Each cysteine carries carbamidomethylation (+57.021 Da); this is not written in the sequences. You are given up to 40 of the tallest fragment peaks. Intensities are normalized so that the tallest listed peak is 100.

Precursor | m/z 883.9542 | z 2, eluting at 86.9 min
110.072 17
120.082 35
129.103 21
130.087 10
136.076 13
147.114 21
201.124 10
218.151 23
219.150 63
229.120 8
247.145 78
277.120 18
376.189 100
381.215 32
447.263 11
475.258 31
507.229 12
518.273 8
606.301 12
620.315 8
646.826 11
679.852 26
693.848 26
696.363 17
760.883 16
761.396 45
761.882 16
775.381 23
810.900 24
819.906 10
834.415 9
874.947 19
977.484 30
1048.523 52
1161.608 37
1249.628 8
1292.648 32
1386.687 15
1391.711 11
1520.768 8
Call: VFEVMLATDRSHYAK
Confidence: 0.99
Close rivals: -
Modifications: none
Chemical formula: C79H123N21O23S
Monoisotopic mass: 1765.8821 Da
From protein: Protein-L-isoaspartate(D-aspartate) O-methyltransferase (PCMT1, P22061)
Residues: 28-42
Precursor neutral mass: 1765.894 Da
What each peak is: imm H = 110.072 | imm F = 120.082 | y1-H2O = 129.103 | y1-NH3 = 130.087 | imm Y = 136.076 | y1 = 147.114 | y2-NH3 = 201.124 | y2 = 218.151 | a2 = 219.150 | int EV = 229.120 | b2 = 247.145 | int FE = 277.120 | b3 = 376.189 | y3 = 381.215 | a4 = 447.263 | b4 = 475.258 | int FEVM = 507.229 | y4 = 518.273 | b5 = 606.301 | y11++ = 646.826 | b12++ = 693.848 | y12++ = 696.363 | y13++ = 760.883 | b13++ = 775.381 | b14++ = 810.900 | y14++ = 834.415 | precursor-H2O++ = 874.947 | y8 = 977.484 | y9 = 1048.523 | y10 = 1161.608 | b11 = 1249.628 | y11 = 1292.648 | b12 = 1386.687 | y12 = 1391.711 | y13 = 1520.768

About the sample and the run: Species: Homo sapiens. Recorded for this sample: method: Q Exactive, LC-MS/MS. Proteolysis was carried out with trypsin. Fragmentation mode: HCD.